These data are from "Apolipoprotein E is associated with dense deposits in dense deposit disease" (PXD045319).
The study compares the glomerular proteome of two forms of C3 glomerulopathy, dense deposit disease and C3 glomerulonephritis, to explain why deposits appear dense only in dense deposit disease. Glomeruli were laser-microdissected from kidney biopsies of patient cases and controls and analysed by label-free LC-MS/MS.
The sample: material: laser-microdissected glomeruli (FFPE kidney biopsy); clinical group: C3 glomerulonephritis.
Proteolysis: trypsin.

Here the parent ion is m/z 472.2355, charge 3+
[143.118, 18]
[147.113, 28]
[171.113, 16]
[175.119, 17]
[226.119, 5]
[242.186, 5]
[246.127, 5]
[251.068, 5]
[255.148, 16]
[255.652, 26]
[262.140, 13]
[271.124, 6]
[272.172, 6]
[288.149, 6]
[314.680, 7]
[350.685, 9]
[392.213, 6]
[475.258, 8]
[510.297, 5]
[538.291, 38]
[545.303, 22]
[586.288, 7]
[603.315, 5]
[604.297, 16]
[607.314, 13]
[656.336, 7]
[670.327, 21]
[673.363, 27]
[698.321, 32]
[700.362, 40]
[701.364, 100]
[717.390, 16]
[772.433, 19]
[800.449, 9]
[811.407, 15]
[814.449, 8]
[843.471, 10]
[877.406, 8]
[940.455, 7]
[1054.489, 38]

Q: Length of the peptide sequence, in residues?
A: It contains 11 residues.

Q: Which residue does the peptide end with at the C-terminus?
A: It is lysine (K).

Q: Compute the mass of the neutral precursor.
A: Evaluating 3 × (m/z − 1.00728) gives 1413.685 Da.

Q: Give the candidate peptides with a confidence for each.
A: MRIHC(cam)LENVDK
Match confidence: 99%

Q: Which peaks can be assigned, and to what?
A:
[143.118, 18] ?
[147.113, 28] y1
[171.113, 16] ?
[175.119, 17] ?
[226.119, 5] ?
[242.186, 5] ?
[246.127, 5] ?
[251.068, 5] ?
[255.148, 16] ?
[255.652, 26] ?
[262.140, 13] y2
[271.124, 6] b2-NH3
[272.172, 6] ?
[288.149, 6] b2
[314.680, 7] ?
[350.685, 9] ?
[392.213, 6] ?
[475.258, 8] ?
[510.297, 5] a4
[538.291, 38] b4
[545.303, 22] ?
[586.288, 7] y5-H2O
[603.315, 5] ?
[604.297, 16] y5
[607.314, 13] ?
[656.336, 7] ?
[670.327, 21] a5
[673.363, 27] ?
[698.321, 32] b5
[700.362, 40] ?
[701.364, 100] ?
[717.390, 16] ?
[772.433, 19] ?
[800.449, 9] ?
[811.407, 15] b6
[814.449, 8] ?
[843.471, 10] ?
[877.406, 8] y7
[940.455, 7] b7
[1054.489, 38] b8

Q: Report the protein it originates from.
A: Spectrin beta chain, erythrocytic (SPTB, P11277), residues 108 to 118 (other genes whose proteins hold it: 2).